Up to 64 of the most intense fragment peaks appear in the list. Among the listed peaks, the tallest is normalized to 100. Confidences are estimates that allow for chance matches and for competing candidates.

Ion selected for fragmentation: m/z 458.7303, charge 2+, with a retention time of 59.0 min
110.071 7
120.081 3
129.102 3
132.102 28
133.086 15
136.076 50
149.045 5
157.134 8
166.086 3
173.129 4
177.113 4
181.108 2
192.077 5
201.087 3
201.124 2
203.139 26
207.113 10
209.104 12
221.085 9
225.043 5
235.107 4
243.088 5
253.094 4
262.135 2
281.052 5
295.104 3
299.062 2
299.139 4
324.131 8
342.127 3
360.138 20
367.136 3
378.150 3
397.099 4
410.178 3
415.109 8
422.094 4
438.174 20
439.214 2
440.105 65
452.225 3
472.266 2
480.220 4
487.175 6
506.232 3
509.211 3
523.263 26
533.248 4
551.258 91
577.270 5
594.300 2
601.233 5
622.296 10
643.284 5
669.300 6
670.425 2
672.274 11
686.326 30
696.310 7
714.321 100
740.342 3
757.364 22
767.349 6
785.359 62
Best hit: AHDGGIYAI
Assignment confidence: 0.99
Runners-up: -
Modified residues: none | Intensity explained: 66% | Backbone bonds with an ion: 6 of 8 | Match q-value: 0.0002 | Protein's organism: Homo sapiens | Observed mass: 915.446 Da | Residues whose order the peaks leave open: A1-H2
Peaks accounted for: 132.102 (y1+) | 203.139 (y2+) | 209.104 (b2+) | 324.131 (b3+) | 438.174 (b5+) | 551.258 (b6+) | 714.321 (b7+) | 785.359 (b8+) | 533.248 (b6-H2O+) | 696.310 (b7-H2O+) | 767.349 (b8-H2O+) | 181.108 (a2+) | 410.178 (a5+) | 523.263 (a6+) | 686.326 (a7+) | 757.364 (a8+) | 207.113 (int. YA-CO) | 235.107 (int. YA) | 253.094 (int. HD) | 367.136 (int. HDGG) | 110.071 (imm(H)) | 136.076 (imm(Y))

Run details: Sample: Homo sapiens. The sample: material: primary tumor tissue (colon); clinical group: colorectal adenocarcinoma; extract: HLA class I peptides (W6/32 immunoprecipitation). Keep in mind that nobody digested this sample with a protease before measuring it. These spectra were measured on Orbitrap Ascend.